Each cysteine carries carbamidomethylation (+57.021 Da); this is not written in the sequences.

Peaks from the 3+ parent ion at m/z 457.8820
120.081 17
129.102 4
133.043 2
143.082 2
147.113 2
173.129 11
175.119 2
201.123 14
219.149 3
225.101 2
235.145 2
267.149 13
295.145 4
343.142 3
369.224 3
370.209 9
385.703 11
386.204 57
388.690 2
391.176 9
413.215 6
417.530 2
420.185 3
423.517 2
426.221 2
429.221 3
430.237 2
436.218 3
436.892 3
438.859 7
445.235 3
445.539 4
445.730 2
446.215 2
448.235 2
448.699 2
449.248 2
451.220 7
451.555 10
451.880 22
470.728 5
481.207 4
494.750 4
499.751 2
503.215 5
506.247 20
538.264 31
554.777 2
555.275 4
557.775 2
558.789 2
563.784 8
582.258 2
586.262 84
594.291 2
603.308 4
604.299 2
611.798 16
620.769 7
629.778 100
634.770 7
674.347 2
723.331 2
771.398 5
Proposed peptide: LSCADTTRYER
Estimated confidence: near certain
PTMs: only the fixed ones
Theoretical neutral mass: 1370.6249 Da
Precursor mass error: -0.5 ppm
Backbone bonds with an ion: 6 of 10
Precursor neutral mass: 1370.624 Da
Order taken from the database: T6-E10
Marked peaks:
120.081 17 ?
129.102 4 ?
133.043 2 imm. C(cam)
143.082 2 ?
147.113 2 ?
173.129 11 a(2)
175.119 2 y(1)
201.123 14 b(2)
219.149 3 ?
225.101 2 ?
235.145 2 ?
267.149 13 ?
295.145 4 ?
343.142 3 b(3)-H2O
369.224 3 ?
370.209 9 ?
385.703 11 ?
386.204 57 ?
388.690 2 ?
391.176 9 y(9)+++
413.215 6 y(6)++
417.530 2 ?
420.185 3 y(10)+++
423.517 2 ?
426.221 2 ?
429.221 3 ?
430.237 2 ?
436.218 3 ?
436.892 3 ?
438.859 7 ?
445.235 3 ?
445.539 4 ?
445.730 2 ?
446.215 2 ?
448.235 2 ?
448.699 2 ?
449.248 2 ?
451.220 7 ?
451.555 10 ?
451.880 22 prec-H2O+++
470.728 5 y(7)++
481.207 4 ?
494.750 4 ?
499.751 2 ?
503.215 5 ?
506.247 20 y(8)++
538.264 31 ?
554.777 2 ?
555.275 4 ?
557.775 2 ?
558.789 2 ?
563.784 8 ?
582.258 2 ?
586.262 84 y(9)++
594.291 2 ?
603.308 4 ?
604.299 2 ?
611.798 16 ?
620.769 7 y(10)-H2O++
629.778 100 y(10)++
634.770 7 ?
674.347 2 ?
723.331 2 ?
771.398 5 ?

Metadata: Conditions of this sample: run type: standard. Fragment ions were generated by HCD. Source: synthetic peptides.